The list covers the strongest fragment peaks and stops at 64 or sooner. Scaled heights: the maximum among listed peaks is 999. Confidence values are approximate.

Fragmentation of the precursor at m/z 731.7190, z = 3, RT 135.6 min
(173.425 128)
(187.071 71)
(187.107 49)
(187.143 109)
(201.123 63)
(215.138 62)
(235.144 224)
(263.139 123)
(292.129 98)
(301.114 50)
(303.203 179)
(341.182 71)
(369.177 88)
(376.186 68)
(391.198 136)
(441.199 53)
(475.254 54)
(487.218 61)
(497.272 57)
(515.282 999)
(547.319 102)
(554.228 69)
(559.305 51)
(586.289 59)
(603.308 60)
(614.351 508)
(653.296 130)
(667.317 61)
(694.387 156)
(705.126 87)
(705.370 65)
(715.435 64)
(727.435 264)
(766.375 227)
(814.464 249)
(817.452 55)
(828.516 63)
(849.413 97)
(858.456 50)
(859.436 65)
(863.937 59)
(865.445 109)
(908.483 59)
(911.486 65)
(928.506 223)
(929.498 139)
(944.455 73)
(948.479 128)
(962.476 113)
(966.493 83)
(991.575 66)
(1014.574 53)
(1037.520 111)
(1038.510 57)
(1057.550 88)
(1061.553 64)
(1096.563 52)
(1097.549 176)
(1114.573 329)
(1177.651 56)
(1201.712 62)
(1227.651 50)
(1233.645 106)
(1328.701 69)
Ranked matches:
1) VYQFDIVTIGENSIVPDGVK 99%
Molecular formula: C100H157N23O32
Theoretical neutral mass: 2192.1365 Da
Mass error: -0.6 ppm
Explained intensity: 68%
Backbone bonds with an ion: 14 of 19
Ions assigned:
515.282  y5
614.351  y6
1114.573  y11
727.435  y7
814.464  y8
766.375  b6
235.144  a2
928.506  y9
303.203  y3
1097.549  y11-17
391.198  b3
653.296  b5
948.479  b8-18
263.139  b2
865.445  b7
187.143  internal-TI-28
292.129  internal-YQ
369.177  internal-VPDG
1057.550  y10
966.493  b8
187.071  internal-GE
554.228  internal-YQFD
1328.701  y13
376.186  internal-FDI
911.486  y9-17
201.123  internal-VT
215.138  internal-TI
497.272  y5-18
475.254  internal-FDIV
1096.563  y11-18
301.114  internal-GEN
1227.651  y12

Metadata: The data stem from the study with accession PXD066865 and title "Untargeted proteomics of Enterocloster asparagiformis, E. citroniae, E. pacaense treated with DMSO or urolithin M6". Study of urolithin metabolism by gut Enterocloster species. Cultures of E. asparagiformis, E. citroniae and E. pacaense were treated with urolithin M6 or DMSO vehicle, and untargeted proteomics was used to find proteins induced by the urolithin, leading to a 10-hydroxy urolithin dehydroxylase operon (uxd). Sample conditions: material: cell lysate; treatment: vehicle (DMSO); time: 4 h. Digest: trypsin. Mass spectrometer: Orbitrap Fusion.